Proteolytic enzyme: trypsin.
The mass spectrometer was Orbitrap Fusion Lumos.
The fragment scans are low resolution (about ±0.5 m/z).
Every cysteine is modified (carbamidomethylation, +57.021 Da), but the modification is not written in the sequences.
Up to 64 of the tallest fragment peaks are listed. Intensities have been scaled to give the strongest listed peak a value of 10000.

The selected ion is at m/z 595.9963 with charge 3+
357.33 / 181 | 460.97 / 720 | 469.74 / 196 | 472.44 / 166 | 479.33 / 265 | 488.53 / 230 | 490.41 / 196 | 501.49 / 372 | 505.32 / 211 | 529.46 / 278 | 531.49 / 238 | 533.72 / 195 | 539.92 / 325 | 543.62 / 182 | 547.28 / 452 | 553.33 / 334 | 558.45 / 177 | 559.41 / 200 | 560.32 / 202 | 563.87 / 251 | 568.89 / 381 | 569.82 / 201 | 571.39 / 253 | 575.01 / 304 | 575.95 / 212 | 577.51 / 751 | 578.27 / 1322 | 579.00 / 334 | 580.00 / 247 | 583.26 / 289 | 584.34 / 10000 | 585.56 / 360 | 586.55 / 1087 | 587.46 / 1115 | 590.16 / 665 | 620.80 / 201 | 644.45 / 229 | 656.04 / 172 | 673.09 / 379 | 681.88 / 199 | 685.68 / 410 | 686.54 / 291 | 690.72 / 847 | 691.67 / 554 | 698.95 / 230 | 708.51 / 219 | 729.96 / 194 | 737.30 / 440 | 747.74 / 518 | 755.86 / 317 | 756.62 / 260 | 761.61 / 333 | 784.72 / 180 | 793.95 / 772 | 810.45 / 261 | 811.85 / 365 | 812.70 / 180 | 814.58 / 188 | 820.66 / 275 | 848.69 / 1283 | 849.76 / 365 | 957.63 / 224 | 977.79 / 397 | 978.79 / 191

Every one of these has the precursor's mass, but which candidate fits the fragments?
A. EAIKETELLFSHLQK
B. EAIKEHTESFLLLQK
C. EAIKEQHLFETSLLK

Result: B, EAIKEHTESFLLLQK. The number of matched b and y ions is 7 for A, 14 for B and 7 for C.

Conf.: almost certain, 99%
Assigned peaks: 501.49 y4, 571.39 b5, 578.27 b10-H2O^2+ or b10-NH3^2+, 673.09 y11^2+, 708.51 b6, 761.61 y6, 848.69 y7, 849.76 y7 isotope, 977.79 y8, 978.79 y8 isotope